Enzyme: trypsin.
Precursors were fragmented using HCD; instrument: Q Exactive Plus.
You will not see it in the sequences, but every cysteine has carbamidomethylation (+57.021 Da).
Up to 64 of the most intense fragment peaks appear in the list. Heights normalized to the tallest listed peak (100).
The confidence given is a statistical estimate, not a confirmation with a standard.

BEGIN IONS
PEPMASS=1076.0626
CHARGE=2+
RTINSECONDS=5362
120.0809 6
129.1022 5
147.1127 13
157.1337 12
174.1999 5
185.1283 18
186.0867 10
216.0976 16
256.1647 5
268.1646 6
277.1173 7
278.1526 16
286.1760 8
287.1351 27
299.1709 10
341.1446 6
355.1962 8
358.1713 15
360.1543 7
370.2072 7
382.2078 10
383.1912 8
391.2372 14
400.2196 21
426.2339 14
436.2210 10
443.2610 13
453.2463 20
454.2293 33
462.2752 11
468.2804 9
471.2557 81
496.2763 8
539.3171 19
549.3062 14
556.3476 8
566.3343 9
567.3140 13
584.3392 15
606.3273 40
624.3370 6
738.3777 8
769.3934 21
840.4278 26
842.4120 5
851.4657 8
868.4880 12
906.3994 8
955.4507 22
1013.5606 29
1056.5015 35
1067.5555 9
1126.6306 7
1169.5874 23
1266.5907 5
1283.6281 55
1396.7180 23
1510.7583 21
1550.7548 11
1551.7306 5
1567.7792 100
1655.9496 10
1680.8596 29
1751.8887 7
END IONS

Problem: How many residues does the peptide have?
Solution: Residues: 21.

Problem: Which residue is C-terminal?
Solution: That is lysine (K).

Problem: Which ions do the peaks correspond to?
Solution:
1567.7792  y15
471.2557  b5
1283.6281  y12
606.3273  y6
1056.5015  y10
454.2293  b5-NH3
1680.8596  y16
287.1351  TNA internal
840.4278  y8
1396.7180  y13
1169.5874  y11
955.4507  y9
769.3934  y7
400.2196  b4
1510.7583  y14
453.2463  b5-H2O
185.1283  b2
278.1526  y2
216.0976  TN internal
584.3392  b6
391.2372  y3
549.3062  y5
567.3140  b6-NH3
147.1127  y1
443.2610  a5
157.1337  a2
868.4880  b9
462.2752  y4
1550.7548  y15-NH3
299.1709  NAI internal
186.0867  NA internal
382.2078  b4-H2O
566.3343  b6-H2O
556.3476  a6
851.4657  b9-NH3
383.1912  b4-NH3
286.1760  b3
738.3777  b8-NH3
1751.8887  y17
624.3370  b7-NH3
268.1646  b3-H2O
129.1022  y1-H2O

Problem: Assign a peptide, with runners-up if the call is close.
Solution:
* ALTNAIGNLNLTDAYGSALMK	0.99

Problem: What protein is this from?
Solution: Alpha-1,4 glucan phosphorylase (AXG93_1335s1250, A0A176W7D3), residues 105 to 125.

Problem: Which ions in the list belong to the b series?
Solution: b2, b3, b4, b5, b6 and b9.